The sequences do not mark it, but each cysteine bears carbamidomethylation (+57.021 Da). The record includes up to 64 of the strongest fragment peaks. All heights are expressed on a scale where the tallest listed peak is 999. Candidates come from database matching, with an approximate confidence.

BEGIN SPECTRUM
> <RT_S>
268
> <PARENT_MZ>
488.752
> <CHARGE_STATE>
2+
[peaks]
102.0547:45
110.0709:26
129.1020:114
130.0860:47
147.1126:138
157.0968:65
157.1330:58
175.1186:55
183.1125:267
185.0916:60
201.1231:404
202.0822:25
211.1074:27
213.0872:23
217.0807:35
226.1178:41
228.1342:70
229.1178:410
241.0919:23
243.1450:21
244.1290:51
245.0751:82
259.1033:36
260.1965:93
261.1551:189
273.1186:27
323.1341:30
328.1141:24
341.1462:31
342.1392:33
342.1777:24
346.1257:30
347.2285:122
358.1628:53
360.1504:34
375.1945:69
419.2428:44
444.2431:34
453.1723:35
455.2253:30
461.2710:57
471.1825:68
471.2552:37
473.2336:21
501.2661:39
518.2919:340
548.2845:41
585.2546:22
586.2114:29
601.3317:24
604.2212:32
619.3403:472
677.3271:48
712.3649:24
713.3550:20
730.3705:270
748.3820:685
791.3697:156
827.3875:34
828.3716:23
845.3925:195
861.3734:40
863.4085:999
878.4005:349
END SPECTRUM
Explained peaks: 102.05 [Imm-E], 129.10 [y1-18], 130.09 [y1-17], 147.11 [y1], 201.12 [a2], 202.08 [internal NS], 211.11 [b2-18], 217.08 [internal DE-28], 229.12 [b2], 241.09 [internal GNS-18], 245.08 [internal DE], 259.10 [internal GNS], 260.20 [y2], 273.12 [internal TGN], 328.11 [internal DET-18], 346.13 [internal DET], 347.23 [y3], 358.16 [b3], 360.15 [internal TGNS], 444.24 [y4-17], 461.27 [y4], 501.27 [y5-17], 518.29 [y5], 601.33 [y6-18], 619.34 [y6], 730.37 [y7-18], 748.38 [y7], 845.39 [y8-18], 863.41 [y8]
Hits:
1) LDETGNSLK | 99%
Chemical formula: C40H69N11O17
Monoisotopic mass: 975.4873 Da
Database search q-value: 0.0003
Observed mass: 975.489 Da
Residues whose order the peaks leave open: none

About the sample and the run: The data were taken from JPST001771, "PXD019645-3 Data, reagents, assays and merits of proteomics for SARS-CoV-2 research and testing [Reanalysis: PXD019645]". Sample details: material: cells. Cleaved with trypsin. Data were collected on Orbitrap Fusion Lumos.